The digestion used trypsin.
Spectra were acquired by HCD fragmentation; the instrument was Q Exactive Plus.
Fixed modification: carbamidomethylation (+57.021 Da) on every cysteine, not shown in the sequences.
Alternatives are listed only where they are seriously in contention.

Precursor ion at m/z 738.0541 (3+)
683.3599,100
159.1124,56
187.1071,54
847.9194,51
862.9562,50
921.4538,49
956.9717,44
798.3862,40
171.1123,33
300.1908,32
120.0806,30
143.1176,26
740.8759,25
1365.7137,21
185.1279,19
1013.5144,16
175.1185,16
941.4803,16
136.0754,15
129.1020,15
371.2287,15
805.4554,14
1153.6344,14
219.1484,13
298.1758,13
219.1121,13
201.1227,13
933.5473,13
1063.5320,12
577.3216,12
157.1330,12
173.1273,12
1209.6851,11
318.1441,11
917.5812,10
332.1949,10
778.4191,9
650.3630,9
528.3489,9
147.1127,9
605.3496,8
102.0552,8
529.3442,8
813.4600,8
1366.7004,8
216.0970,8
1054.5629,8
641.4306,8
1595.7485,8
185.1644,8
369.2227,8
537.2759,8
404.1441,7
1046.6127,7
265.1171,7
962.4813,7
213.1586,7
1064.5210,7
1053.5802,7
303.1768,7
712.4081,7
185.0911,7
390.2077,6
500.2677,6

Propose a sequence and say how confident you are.
1. SVIAFVDDPDGYKFELIQR: fairly high

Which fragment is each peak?
imm(E) = 102.0552; imm(F) = 120.0806; imm(Y) = 136.0754; internal IA-CO = 157.1330; a2 = 159.1124; y1 = 175.1185; internal IA = 185.1279; internal VI-CO = 185.1644; b2 = 187.1071; internal VI = 213.1586; internal AF = 219.1121; b3 = 300.1908; y2 = 303.1768; internal IAF = 332.1949; b4 = 371.2287; y4 = 529.3442; y9++ = 577.3216; y11++ = 683.3599; y12++ = 740.8759; y13++ = 798.3862; y6 = 805.4554; y14++ = 847.9194; y15++ = 921.4538; y7 = 933.5473; y16++ = 956.9717; y17++ = 1013.5144; y9 = 1153.6344; y11 = 1365.7137